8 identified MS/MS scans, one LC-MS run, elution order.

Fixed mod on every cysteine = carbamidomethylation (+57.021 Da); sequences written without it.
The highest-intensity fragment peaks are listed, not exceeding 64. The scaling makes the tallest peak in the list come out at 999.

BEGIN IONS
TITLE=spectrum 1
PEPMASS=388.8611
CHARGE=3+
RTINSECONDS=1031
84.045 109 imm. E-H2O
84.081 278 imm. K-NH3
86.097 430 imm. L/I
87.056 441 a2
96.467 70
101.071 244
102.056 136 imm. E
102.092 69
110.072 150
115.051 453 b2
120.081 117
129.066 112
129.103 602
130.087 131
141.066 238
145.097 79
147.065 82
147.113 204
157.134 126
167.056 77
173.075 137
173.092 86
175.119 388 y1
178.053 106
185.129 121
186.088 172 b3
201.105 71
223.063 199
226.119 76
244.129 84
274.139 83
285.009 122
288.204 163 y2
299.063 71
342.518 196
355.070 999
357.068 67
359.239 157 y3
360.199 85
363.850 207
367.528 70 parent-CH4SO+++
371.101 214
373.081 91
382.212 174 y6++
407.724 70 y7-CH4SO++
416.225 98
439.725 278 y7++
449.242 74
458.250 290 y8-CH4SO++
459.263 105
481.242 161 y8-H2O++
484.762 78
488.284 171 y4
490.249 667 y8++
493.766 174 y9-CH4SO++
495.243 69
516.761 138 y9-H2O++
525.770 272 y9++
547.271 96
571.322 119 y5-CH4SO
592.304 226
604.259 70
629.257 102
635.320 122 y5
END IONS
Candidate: GGATDKM(+15.99)EALR
Certainty: 99%
Formula: C46H81N15O18S
Monoisotopic mass: 1163.5605 Da
Precursor mass error: +0.9 ppm
Backbone bonds with an ion: 9 of 10
Measured neutral mass: 1163.561 Da

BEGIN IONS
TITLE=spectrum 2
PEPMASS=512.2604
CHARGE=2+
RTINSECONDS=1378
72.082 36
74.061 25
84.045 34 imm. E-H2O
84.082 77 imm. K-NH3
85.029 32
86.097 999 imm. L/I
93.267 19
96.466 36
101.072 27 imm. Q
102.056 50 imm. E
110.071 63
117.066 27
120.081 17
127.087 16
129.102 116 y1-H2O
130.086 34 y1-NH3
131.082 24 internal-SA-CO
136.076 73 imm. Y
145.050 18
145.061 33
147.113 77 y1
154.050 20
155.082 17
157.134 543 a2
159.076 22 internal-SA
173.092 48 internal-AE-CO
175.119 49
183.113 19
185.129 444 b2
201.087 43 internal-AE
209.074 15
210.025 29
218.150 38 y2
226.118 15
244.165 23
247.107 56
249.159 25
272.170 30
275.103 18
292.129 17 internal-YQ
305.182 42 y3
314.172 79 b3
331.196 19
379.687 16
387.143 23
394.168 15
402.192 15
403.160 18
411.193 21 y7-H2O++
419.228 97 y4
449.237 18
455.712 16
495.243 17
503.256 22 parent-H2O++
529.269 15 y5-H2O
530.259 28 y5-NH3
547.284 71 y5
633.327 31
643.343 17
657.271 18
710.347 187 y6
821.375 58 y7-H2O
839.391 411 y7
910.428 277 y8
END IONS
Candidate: LAEYQNSAK
Certainty: 99%
Formula: C44H70N12O16
Monoisotopic mass: 1022.5033 Da
Precursor mass error: +2.9 ppm
Backbone bonds with an ion: 8 of 8
Measured neutral mass: 1022.506 Da

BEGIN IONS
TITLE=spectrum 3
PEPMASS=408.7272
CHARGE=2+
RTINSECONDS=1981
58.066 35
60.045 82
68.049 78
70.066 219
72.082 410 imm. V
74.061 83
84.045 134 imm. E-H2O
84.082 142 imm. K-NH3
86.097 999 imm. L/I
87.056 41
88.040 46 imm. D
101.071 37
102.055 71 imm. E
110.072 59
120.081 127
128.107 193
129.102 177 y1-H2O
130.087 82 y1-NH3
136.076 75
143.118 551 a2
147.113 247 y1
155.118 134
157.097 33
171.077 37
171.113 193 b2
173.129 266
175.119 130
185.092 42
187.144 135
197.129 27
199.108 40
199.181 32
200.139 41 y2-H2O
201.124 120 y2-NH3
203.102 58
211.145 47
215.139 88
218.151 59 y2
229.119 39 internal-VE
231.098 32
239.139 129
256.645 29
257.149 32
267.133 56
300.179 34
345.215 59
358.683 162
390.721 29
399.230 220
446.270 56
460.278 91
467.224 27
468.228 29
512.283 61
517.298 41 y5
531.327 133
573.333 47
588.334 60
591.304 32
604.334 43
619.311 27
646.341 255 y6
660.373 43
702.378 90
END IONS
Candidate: AVEDALAK
Certainty: 90%
Formula: C35H61N9O13
Monoisotopic mass: 815.4389 Da
Precursor mass error: +1.2 ppm
Backbone bonds with an ion: 4 of 7
Measured neutral mass: 815.440 Da

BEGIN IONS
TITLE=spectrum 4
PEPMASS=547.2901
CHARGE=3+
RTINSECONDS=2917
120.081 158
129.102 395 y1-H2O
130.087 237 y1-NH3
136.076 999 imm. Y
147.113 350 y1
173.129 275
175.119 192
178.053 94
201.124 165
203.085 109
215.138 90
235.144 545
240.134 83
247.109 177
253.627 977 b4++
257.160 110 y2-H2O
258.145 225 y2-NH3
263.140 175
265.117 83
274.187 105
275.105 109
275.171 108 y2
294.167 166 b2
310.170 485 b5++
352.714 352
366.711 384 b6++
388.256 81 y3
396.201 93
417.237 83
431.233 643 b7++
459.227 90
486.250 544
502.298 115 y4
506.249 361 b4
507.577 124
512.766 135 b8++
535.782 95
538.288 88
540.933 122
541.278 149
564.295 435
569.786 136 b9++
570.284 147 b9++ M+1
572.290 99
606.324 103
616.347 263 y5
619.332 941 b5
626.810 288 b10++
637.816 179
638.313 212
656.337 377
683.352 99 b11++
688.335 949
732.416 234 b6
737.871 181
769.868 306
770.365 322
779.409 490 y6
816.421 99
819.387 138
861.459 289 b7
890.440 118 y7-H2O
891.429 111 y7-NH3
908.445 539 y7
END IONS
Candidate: HRPDLIEYNNLQK
Certainty: 99%
Formula: C72H114N22O22
Monoisotopic mass: 1638.8478 Da
Precursor mass error: +0.4 ppm
Backbone bonds with an ion: 10 of 12
Measured neutral mass: 1638.848 Da

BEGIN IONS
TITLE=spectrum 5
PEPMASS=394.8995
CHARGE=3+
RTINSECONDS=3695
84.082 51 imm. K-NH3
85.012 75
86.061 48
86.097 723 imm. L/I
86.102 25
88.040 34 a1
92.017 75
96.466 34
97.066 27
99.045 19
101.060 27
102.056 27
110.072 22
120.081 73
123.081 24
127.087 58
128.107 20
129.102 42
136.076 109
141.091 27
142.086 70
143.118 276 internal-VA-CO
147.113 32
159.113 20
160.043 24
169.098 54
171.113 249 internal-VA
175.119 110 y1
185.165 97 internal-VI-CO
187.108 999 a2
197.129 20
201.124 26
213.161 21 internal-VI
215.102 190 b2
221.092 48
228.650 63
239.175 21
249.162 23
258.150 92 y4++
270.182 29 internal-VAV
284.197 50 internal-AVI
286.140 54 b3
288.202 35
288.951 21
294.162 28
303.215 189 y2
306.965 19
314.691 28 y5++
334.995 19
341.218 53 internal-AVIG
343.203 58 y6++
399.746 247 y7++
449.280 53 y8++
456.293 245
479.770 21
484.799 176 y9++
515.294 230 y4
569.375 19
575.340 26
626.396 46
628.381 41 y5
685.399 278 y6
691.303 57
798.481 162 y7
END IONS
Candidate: DVAVIGLPDKR
Certainty: 99%
Formula: C52H91N15O16
Monoisotopic mass: 1181.6768 Da
Precursor mass error: -0.1 ppm
Backbone bonds with an ion: 8 of 10
Measured neutral mass: 1181.677 Da

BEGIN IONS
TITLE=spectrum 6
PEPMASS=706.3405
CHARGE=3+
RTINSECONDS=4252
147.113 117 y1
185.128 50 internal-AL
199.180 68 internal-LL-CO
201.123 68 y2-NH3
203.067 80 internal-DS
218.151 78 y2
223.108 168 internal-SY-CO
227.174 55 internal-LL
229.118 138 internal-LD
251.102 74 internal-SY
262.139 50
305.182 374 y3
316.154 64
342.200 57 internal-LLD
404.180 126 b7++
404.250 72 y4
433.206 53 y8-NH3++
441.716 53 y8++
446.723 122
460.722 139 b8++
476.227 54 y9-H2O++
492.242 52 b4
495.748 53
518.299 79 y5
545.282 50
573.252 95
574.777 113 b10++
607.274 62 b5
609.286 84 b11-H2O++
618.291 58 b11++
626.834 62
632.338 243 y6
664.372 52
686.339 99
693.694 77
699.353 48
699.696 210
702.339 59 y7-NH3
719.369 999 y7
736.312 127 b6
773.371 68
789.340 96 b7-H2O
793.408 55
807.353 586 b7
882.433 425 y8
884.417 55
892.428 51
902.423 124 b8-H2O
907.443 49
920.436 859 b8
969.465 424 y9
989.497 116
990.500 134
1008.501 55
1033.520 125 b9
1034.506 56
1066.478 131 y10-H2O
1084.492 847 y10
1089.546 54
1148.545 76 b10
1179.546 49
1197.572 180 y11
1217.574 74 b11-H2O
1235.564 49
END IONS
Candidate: FSKEDEALLDSYSNNVSAK
Certainty: 99%
Formula: C91H141N23O35
Monoisotopic mass: 2115.9960 Da
Precursor mass error: +1.7 ppm
Backbone bonds with an ion: 15 of 18
Measured neutral mass: 2116.000 Da

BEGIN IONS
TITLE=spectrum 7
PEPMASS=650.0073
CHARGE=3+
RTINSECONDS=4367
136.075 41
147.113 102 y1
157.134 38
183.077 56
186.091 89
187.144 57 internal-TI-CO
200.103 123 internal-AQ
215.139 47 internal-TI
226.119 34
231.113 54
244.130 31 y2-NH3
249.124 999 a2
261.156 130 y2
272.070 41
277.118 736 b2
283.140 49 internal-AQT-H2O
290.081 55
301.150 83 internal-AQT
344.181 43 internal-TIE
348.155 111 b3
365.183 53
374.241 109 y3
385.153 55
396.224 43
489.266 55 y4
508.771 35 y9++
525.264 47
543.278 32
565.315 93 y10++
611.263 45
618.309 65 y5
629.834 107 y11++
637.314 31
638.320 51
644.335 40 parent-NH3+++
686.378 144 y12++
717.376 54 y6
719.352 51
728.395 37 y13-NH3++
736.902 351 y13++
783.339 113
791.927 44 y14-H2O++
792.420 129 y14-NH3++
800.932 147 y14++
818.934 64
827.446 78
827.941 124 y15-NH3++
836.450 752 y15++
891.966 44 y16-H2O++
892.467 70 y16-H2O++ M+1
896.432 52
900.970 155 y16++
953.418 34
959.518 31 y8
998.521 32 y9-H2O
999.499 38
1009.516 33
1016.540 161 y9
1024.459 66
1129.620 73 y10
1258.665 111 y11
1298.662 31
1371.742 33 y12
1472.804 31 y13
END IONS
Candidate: FEAQTIELGNKVEDLNK
Certainty: 99%
Formula: C85H138N22O30
Monoisotopic mass: 1946.9949 Da
Precursor mass error: +2.6 ppm
Backbone bonds with an ion: 15 of 16
Measured neutral mass: 1947.000 Da

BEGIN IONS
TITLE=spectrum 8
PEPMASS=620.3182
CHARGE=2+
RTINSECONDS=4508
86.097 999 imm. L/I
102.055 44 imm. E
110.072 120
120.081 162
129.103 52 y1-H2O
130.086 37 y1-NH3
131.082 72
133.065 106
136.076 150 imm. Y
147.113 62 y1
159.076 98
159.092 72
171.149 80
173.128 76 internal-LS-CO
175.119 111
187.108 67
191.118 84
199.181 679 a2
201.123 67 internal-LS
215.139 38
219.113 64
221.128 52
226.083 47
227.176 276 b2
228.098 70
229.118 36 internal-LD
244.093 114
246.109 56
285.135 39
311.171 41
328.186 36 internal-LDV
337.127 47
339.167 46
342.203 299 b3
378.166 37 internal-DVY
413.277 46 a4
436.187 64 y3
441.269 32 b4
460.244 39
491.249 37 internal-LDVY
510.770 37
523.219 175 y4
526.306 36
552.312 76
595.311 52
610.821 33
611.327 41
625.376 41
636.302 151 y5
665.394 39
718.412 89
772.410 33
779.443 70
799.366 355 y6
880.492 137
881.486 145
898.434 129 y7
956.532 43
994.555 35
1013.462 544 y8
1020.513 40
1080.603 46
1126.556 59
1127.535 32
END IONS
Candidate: LLDVYLSCEK
Certainty: 99%
Formula: C55H90N12O18S
Monoisotopic mass: 1238.6217 Da
Precursor mass error: +0.1 ppm
Backbone bonds with an ion: 7 of 9
Measured neutral mass: 1238.622 Da
Another precursor seems to contribute: SASLTNLTYIR/2 at m/z 619.84, with 159.08 b2; 175.12 y1; 246.11 b3; 460.24 b5; 552.31 y4; 665.39 y5; 779.44 y6; 880.49 y7; 1080.60 y9

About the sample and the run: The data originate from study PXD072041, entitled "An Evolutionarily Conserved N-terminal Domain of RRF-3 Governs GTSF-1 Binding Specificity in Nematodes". Species listed for the study: Caenorhabditis briggsae and Pristionchus pacificus. Sample details: material: whole animals (gravid adults); genotype: wild type; treatment: IgG control (rabbit IgG); time: adult; extract: immunoprecipitation. Proteins were subjected to digestion with trypsin. Fragment spectra were generated by HCD and measured on Q Exactive Plus.